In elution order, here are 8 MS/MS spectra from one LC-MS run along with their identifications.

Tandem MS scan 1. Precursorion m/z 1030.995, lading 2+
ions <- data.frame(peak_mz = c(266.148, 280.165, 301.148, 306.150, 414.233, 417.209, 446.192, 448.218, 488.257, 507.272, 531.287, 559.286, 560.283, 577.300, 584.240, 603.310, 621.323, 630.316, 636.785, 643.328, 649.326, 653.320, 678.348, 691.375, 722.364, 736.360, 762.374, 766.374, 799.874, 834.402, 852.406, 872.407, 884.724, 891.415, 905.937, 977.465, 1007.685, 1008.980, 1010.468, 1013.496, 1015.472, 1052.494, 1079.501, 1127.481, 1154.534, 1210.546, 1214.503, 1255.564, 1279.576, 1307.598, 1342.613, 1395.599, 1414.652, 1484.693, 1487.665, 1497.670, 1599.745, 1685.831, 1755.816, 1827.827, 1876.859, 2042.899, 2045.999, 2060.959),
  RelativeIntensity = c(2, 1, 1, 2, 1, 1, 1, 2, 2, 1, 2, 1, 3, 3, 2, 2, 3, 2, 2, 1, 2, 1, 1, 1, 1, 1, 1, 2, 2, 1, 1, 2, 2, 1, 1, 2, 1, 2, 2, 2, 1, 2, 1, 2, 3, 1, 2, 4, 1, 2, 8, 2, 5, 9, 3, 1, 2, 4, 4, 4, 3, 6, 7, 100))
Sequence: AYAASLAASTSGASSSSRSNSK
Confidence: probable
Calculated monoisotopic mass: 2059.9770 Da
Share of listed intensity explained: 60%
Bond coverage: 9 of 21
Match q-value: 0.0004
Fragment assignments: 306.15 b3 | 417.21 y4-H2O | 446.19 b5-H2O | 559.29 b6-H2O | 577.30 b6 | 630.32 b7-H2O | 678.35 y6 | 834.40 y8-H2O | 852.41 y8 | 1010.47 y10 | 1154.53 y12 | 1255.56 y13 | 1342.61 y14 | 1484.69 y16 | 1755.82 y19 | 1827.83 b20 | 2060.96 parent

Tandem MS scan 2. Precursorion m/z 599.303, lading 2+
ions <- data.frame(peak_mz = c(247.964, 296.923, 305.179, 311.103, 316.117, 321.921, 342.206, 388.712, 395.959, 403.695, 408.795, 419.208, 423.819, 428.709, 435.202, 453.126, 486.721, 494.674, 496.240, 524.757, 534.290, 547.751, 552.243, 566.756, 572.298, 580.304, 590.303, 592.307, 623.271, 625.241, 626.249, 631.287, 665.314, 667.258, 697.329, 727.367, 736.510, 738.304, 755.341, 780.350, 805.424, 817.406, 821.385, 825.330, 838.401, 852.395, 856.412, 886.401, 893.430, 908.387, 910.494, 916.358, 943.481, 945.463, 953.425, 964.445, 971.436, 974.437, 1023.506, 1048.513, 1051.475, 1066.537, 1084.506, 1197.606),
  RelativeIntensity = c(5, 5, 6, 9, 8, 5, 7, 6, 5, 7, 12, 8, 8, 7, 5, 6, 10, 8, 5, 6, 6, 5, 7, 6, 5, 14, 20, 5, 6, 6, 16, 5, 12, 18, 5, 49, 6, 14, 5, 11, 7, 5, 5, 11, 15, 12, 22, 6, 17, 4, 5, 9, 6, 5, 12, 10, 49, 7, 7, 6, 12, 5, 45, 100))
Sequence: LIDEHGLDASK
Confidence: secure
Calculated monoisotopic mass: 1196.6037 Da
Share of listed intensity explained: 50%
Bond coverage: 7 of 10
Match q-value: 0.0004
Fragment assignments: 305.18 y3 | 342.21 b3 | 428.71 y8²⁺ | 572.30 y6-H2O | 590.30 y6 | 665.31 b6 | 727.37 y7 | 838.40 y8-H2O | 856.41 y8 | 893.43 b8 | 953.43 y9-H2O | 971.44 y9 | 1084.51 y10 | 1197.61 parent

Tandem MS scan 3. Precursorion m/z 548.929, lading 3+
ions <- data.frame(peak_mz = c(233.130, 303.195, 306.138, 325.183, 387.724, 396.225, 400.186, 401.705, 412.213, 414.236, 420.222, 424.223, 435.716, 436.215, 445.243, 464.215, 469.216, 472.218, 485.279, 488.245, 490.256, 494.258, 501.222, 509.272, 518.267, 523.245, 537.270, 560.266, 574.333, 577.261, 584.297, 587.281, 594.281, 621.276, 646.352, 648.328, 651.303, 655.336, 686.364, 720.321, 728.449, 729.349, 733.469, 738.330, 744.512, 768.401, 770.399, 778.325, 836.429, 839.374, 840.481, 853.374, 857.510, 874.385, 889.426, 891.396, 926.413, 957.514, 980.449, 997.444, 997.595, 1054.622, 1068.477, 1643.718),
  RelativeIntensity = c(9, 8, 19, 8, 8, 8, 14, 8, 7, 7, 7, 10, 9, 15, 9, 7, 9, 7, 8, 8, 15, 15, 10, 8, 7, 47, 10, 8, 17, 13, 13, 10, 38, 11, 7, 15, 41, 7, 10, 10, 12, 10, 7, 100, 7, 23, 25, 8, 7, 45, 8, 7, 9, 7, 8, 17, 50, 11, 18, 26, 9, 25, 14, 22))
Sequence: AYAASLAASTSGASSSSR
Confidence: secure
Calculated monoisotopic mass: 1643.7751 Da
Share of listed intensity explained: 46%
Bond coverage: 11 of 17
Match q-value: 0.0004
Fragment assignments: 306.14 b3 | 436.22 y4 | 464.22 b5 | 523.25 y5 | 577.26 y6-NH3 | 594.28 y6 | 648.33 b7 | 651.30 y7 | 720.32 y8-H2O | 738.33 y8 | 839.37 y9 | 889.43 b10-H2O | 926.41 y10 | 997.44 y11 | 1068.48 y12

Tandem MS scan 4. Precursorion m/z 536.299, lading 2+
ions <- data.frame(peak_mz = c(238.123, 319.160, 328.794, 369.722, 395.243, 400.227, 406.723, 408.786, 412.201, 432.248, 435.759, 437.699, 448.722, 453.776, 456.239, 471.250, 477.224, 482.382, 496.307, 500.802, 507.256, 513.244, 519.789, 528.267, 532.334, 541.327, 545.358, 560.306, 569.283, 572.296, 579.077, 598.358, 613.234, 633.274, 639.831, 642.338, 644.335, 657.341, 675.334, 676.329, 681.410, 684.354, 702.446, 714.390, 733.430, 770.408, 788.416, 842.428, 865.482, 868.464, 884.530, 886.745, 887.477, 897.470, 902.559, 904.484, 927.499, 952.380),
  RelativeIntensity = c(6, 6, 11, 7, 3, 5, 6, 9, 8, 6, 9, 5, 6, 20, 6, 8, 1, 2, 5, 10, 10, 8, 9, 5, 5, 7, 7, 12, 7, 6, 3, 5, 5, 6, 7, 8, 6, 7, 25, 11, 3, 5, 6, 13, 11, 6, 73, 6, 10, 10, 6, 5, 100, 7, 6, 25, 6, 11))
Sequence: ALVLDQIDGK
Confidence: secure
Calculated monoisotopic mass: 1070.5972 Da
Share of listed intensity explained: 39%
Bond coverage: 7 of 9
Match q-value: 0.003
Fragment assignments: 319.16 y3 | 432.25 y4 | 560.31 y5 | 675.33 y6 | 770.41 y7-H2O | 788.42 y7 | 868.46 b8 | 887.48 y8

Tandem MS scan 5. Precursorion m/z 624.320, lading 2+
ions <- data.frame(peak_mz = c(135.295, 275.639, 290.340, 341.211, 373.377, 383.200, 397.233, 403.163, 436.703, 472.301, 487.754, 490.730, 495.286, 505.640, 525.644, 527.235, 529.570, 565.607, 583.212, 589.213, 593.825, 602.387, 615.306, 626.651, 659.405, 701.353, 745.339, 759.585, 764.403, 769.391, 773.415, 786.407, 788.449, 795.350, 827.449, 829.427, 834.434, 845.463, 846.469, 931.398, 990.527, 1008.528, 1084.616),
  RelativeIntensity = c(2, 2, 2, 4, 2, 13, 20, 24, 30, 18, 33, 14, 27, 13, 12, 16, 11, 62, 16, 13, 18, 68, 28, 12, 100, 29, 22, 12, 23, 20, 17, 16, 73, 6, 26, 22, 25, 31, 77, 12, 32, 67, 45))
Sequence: [-17.0265]-QQYGEGLATAVK
Confidence: secure
Calculated monoisotopic mass: 1246.6194 Da
Share of listed intensity explained: 43%
Bond coverage: 6 of 11
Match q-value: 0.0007
Fragment assignments: 403.16 b3 | 589.21 b5 | 602.39 y6 | 615.31 parent-H2O²⁺ | 659.41 y7 | 788.45 y8 | 827.45 y9-H2O | 845.46 y9 | 931.40 b9 | 990.53 y10-H2O | 1008.53 y10

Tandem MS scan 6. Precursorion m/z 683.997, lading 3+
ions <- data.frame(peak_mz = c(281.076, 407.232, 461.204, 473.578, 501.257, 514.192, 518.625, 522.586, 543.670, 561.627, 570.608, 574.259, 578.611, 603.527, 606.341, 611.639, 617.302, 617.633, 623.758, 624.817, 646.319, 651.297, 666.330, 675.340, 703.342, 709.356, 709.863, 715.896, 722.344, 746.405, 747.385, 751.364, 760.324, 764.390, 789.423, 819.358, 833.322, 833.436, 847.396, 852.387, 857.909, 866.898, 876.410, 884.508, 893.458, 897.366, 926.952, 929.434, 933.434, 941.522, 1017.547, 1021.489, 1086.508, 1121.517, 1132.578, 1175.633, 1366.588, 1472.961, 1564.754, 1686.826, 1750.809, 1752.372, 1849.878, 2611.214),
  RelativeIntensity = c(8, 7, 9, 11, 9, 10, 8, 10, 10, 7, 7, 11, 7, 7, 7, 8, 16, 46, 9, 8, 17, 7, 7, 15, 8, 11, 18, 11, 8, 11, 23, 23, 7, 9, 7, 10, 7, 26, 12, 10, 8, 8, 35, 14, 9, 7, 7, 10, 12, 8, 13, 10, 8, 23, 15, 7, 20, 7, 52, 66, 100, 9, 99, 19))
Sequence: SIVGEM[+15.9949]GLDDALSSRDQIK
Confidence: probable
Calculated monoisotopic mass: 2049.0048 Da
Share of listed intensity explained: 35%
Bond coverage: 9 of 18
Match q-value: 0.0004
Fragment assignments: 709.36 y13²⁺ | 709.86 y13²⁺ 13C | 746.41 y6 | 833.44 y7 | 847.40 y15²⁺ | 866.90 y16-H2O²⁺ | 1017.55 y9 | 1132.58 y10 | 1564.75 y14 | 1750.81 y16 | 1849.88 y17

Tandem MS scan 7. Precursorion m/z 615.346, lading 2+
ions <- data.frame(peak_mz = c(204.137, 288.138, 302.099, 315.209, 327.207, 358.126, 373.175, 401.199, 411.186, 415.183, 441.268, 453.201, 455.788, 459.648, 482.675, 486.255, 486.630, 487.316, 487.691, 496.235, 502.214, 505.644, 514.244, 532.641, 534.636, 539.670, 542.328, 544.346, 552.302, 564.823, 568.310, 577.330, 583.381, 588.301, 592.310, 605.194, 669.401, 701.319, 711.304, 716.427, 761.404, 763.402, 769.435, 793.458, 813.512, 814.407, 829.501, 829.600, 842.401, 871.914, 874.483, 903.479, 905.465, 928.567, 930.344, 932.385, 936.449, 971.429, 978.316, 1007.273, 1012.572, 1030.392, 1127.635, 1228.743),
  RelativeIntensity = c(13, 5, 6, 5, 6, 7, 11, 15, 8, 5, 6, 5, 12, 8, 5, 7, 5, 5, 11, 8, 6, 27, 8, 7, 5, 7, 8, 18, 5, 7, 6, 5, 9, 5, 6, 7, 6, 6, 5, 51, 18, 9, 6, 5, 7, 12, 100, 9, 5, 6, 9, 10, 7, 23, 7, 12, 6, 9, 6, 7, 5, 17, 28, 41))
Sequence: GDEVLTAGGILGK
Confidence: probable
Calculated monoisotopic mass: 1228.6663 Da
Share of listed intensity explained: 35%
Bond coverage: 6 of 12
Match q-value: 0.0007
Fragment assignments: 204.14 y2 | 302.10 b3 | 455.79 y10-H2O²⁺ | 486.26 a5 | 487.32 y5 | 496.24 b5-H2O | 514.24 b5 | 544.35 y6 | 716.43 y8 | 829.50 y9 | 928.57 y10

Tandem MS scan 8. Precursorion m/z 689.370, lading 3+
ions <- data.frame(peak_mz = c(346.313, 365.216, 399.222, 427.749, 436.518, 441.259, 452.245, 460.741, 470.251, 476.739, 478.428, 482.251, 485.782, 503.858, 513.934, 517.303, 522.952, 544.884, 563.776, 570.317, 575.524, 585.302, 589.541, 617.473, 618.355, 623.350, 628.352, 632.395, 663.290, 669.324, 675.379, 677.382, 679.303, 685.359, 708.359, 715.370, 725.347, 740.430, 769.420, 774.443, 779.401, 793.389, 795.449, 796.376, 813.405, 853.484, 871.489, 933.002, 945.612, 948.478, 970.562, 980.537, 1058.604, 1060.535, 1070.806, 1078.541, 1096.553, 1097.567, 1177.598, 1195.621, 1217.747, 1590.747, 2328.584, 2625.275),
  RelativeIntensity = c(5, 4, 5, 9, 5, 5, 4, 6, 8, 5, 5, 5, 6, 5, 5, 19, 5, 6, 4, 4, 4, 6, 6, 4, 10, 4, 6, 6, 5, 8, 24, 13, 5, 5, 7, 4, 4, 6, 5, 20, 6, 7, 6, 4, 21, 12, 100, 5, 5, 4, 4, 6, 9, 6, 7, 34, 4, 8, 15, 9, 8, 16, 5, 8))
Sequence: GLEVANTGAPVSVPVGTATLGR
Confidence: probable
Calculated monoisotopic mass: 2065.1168 Da
Share of listed intensity explained: 54%
Bond coverage: 10 of 21
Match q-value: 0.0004
Fragment assignments: 399.22 b4 | 452.25 b5-H2O | 470.25 b5 | 485.78 y10²⁺ | 517.30 y5 | 570.32 y12-NH3²⁺ | 618.36 y6 | 675.38 y7 | 685.36 b7 | 725.35 b8-NH3 | 774.44 y8 | 796.38 b9-NH3 | 813.41 b9 | 853.48 y9-H2O | 871.49 y9 | 970.56 y10 | 1078.54 b12-H2O | 1096.55 b12 | 1177.60 b13-H2O | 1195.62 b13

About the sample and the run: Protease for the digest: trypsin. Note that the instrument was timsTOF Pro.